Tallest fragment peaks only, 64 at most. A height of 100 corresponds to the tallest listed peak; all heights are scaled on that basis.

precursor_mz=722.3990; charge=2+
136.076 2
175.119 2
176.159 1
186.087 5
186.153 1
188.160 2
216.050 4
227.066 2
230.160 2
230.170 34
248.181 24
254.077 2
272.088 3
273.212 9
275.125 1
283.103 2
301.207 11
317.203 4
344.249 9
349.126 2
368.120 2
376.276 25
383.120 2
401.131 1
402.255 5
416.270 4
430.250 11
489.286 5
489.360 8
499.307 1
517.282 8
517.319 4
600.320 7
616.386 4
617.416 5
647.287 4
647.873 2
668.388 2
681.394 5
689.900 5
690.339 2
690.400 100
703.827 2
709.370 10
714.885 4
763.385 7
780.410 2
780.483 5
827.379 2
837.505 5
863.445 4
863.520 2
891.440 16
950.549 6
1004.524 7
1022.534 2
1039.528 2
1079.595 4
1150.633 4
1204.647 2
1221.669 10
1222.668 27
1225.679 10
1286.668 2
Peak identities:
m/z 690.400: prec-CH4SO++
m/z 230.170: whole tag
m/z 376.276: y1+
m/z 891.440: b6-CH4SO+
m/z 301.207: b1+
m/z 430.250: b2+
m/z 273.212: a1+
m/z 489.360: y2+
m/z 517.282: b3+
m/z 763.385: b5-CH4SO+
m/z 600.320: b4-CH4SO+
m/z 1004.524: b7-CH4SO+
m/z 950.549: y6-CH4SO+
m/z 489.286: a3+
m/z 617.416: y3+
m/z 780.483: y4+
m/z 402.255: a2+
m/z 1079.595: y7-CH4SO+
m/z 136.076: immonium Y
m/z 863.520: y5-CH4SO+
m/z 827.379: b5+
Assignment: (+229.16)-AESM(+15.99)YQIK(+229.16) - near certain
Modifications: a TMT 6/10/11-plex tag on the N-terminus, oxidation on M4 and a TMT 6/10/11-plex tag on K8 | Monoisotopic mass: 1442.7845 Da | Intensity explained: 59% | Backbone bonds with an ion: 7 of 7 | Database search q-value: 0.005 | Protein's organism: Homo sapiens | Cleavage: one end was not made by the enzyme | Stretches of unproven order: none

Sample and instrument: Sample origin: Homo sapiens. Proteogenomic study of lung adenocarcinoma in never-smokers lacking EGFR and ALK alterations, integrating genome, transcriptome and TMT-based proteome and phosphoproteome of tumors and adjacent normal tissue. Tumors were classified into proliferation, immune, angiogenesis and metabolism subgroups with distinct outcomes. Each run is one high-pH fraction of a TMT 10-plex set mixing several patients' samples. Conditions of this sample: material: lung tissue; clinical group: never-smoker lung adenocarcinoma without EGFR or ALK alteration; extract: tryptic peptides, high-pH reversed-phase fraction, global proteome; fraction: 14. Protease used: trypsin. Which instrument and fragmentation? Q Exactive and HCD.